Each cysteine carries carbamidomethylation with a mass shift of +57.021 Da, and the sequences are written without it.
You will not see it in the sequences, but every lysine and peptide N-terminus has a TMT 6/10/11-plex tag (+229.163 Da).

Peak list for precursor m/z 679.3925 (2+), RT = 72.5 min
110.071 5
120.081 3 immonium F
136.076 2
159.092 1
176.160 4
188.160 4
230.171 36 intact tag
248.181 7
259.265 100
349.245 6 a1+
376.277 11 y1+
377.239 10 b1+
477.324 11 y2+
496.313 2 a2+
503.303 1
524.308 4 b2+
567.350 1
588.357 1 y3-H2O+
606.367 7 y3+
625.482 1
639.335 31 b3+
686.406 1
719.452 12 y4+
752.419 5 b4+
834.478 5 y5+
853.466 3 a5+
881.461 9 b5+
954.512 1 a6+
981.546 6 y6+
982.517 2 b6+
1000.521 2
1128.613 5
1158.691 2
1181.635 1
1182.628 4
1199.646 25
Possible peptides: {"FFDIETK": "99%"}
Elemental formula: C59[13C]8H102N10[15N]2O17 | Monoisotopic mass: 1356.7695 Da | Precursor mass error: +0.7 ppm | Matched intensity: 50% | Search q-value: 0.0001 | Species: Bacillus subtilis | Neutral mass: 1356.770 Da | Order not fixed by the main ion series: none

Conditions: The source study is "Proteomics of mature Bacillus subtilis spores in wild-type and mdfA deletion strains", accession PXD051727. Sample source (organism): Bacillus subtilis PY79. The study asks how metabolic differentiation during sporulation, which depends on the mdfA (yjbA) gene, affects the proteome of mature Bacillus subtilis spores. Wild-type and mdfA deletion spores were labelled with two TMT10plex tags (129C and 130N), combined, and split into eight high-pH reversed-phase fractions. The sample: strain: PY79; material: mature spores; extract: high pH reversed-phase peptide fraction; fraction: 5. Peptides were generated by digestion with trypsin. The instrument in this experiment was Orbitrap Fusion.